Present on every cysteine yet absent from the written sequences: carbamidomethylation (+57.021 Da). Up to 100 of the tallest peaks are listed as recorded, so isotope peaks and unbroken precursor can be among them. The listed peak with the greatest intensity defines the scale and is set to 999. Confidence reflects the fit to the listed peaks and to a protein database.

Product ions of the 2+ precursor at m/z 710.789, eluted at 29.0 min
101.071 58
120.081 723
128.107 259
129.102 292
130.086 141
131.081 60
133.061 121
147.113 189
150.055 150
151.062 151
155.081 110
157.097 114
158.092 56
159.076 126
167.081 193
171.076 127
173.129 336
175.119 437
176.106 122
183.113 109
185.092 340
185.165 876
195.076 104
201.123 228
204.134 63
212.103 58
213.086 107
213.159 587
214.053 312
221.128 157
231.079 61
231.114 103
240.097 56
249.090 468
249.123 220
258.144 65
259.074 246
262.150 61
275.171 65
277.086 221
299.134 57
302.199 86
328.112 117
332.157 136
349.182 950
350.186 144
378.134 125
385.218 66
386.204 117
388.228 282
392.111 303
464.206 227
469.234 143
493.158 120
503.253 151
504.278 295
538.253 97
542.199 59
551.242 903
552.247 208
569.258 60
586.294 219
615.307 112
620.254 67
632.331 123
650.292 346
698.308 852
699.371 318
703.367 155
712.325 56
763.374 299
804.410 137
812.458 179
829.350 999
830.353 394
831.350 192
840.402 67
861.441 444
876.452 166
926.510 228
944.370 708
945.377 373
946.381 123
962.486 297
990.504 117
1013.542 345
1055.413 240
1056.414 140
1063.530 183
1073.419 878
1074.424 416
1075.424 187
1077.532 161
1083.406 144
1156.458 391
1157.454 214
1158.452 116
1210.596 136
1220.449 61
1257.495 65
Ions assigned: 175.119: y1 +R; 262.150: y2 +S; 349.182: y3 +S; 464.206: y4 +D; 551.242: y5 +S; 698.308: y6 +F; 829.350: y7 +M; 944.370: y8 +D; 1073.419: y9 +E; 1220.449: y10 +M[Oxidation]; 201.123: b2 +VT; 158.092: y1-NH3; 332.157: y3-NH3; 1055.413: y9-H2O; 1156.458: y10-CH4SO; 1257.495: y11-CH4SO; 183.113: b2-H2O; 173.129: a2; 378.134: internal TM[Oxidation]E; 392.111: internal M[Oxidation]ED; 493.158: internal TM[Oxidation]ED; 120.081: Imm-F; 350.186: y3+i; 552.247: y5+i; 830.353: y7+i; 831.350: y7+2i; 945.377: y8+i; 946.381: y8+2i; 1056.414: y9-H2O+i; 1074.424: y9+i; 1075.424: y9+2i; 1157.454: y10-CH4SO+i; 1158.452: y10-CH4SO+2i
Likeliest peptide: VTM[Oxidation]EDMFSDSSR
Estimated probability: 0.99
Formula: C56H89N15O24S2 | Calculated mass: 1419.5646 Da | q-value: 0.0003 | Taxon: Phaeodactylum tricornutum | Measured neutral mass: 1419.563 Da | Order not shown by the fragments: V1-T2

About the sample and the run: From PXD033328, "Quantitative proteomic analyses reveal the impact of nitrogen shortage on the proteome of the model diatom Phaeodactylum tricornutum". Sample organism: Phaeodactylum tricornutum. Conditions of this sample: strain: Pt1 CCMP2561; material: cells; time: 7 days. Proteins were digested with trypsin. Precursors were fragmented using HCD; instrument: Q Exactive HF.